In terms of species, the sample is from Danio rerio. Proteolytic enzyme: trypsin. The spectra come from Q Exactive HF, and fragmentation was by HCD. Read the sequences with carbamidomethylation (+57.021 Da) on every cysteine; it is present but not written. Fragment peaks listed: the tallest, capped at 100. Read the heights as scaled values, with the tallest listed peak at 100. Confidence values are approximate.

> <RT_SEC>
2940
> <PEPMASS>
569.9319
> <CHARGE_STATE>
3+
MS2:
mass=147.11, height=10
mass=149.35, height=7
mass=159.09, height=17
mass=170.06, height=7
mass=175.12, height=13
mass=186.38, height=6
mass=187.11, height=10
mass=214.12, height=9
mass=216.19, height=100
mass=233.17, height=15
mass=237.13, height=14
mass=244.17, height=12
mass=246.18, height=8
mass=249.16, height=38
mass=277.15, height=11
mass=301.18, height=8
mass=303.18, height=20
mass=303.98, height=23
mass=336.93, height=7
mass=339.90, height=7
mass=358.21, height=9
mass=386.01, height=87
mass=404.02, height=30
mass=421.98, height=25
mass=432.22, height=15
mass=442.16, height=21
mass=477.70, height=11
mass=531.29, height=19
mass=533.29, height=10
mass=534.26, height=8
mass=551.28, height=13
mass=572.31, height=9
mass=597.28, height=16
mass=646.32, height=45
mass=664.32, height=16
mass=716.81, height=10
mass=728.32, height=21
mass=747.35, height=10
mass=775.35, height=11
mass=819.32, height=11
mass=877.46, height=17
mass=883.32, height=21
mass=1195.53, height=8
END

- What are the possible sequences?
  YIVHSM[Oxidation]WEDVEQR
Probability correct: 0.99

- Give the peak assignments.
  y5: 646.32
a2: 249.16
y2: 303.18
y4: 531.29
Imm-W: 159.09
y3: 432.22
y1: 175.12
y6: 775.35
b2: 277.15
b6: 747.35
b3-H2O: 358.21